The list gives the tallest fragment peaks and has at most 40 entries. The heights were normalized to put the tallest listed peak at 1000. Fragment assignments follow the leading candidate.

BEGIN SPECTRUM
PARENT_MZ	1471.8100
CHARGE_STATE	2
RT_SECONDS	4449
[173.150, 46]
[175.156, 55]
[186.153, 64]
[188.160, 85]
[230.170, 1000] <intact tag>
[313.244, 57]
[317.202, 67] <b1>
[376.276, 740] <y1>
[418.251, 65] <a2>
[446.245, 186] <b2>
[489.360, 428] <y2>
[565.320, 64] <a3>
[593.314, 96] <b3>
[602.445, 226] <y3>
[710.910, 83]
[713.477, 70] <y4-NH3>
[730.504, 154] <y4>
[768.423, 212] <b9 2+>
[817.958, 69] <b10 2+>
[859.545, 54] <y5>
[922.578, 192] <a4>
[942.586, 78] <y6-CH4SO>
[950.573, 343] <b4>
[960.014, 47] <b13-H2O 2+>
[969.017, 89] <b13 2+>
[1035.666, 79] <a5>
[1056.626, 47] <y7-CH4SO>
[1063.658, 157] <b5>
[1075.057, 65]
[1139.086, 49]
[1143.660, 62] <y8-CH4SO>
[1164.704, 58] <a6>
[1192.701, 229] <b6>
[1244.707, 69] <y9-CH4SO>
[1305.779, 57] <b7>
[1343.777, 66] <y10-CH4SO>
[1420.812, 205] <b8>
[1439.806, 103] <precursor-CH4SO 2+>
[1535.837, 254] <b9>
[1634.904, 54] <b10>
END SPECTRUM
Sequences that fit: {"[+229.1629]-SEFK[+229.1629]LELDDVTSNM[+15.9949]EQIIK[+229.1629]": "99%"}
Modifications: a TMT 6/10/11-plex tag on the N-terminus, a TMT 6/10/11-plex tag on K4, oxidation on M14 and a TMT 6/10/11-plex tag on K19; Formula: C121[13C]12H219N26[15N]3O42S; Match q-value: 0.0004

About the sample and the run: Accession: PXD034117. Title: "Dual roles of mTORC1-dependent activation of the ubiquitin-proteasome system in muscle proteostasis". organism=Mus musculus. Sample conditions: material: skeletal muscle. Protein digestion was performed with trypsin. What were the spectra measured on? Q Exactive HF.